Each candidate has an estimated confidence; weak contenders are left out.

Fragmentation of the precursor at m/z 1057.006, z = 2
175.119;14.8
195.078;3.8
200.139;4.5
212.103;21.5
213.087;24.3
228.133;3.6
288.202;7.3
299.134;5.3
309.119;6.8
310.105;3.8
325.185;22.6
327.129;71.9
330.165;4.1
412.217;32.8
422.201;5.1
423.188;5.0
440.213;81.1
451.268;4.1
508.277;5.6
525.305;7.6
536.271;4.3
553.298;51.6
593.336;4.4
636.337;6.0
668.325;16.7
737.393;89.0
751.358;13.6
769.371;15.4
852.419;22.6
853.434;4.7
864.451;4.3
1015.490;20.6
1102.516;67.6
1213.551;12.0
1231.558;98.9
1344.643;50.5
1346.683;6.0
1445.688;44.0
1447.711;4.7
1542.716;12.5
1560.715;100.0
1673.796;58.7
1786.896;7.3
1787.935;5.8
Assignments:
175.119  y1
288.202  y2
451.268  y3
593.336  y5
737.393  y7
852.419  y8
1015.490  y9
1102.516  y10
1231.558  y11
1344.643  y12
1445.688  y13
1560.715  y14
1673.796  y15
1786.896  y16
213.087  b2
327.129  b3
440.213  b4
553.298  b5
668.325  b6
769.371  b7
1213.551  y11-H2O
1542.716  y14-H2O
195.078  b2-H2O
309.119  b3-H2O
310.105  b3-NH3
422.201  b4-H2O
423.188  b4-NH3
536.271  b5-NH3
751.358  b7-H2O
864.451  b8-H2O
299.134  a3
412.217  a4
525.305  a5
200.139  internal NL-CO
212.103  internal PN
228.133  internal NL
325.185  internal PNL
330.165  internal LDT
Hits:
  DPNLLDTIESYDGSAAYLR: 99%
Mods: none | Theoretical neutral mass: 2112.0011 Da | Bond coverage: 15 of 18 | From protein: Peptidase M16C associated domain-containing protein (CHLRE_01g020918v5, A0A2K3E651) | Protein positions: 966-984 | Protein's organism: Chlamydomonas reinhardtii

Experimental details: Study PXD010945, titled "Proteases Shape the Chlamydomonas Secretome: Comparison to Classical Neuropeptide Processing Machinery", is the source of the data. The sample comes from Chlamydomonas reinhardtii. The sample: material: soluble secretome of mating gametes; extract: SDS-PAGE gel slice, tryptic digest. Proteolysis was carried out with trypsin. The data come from Orbitrap Fusion.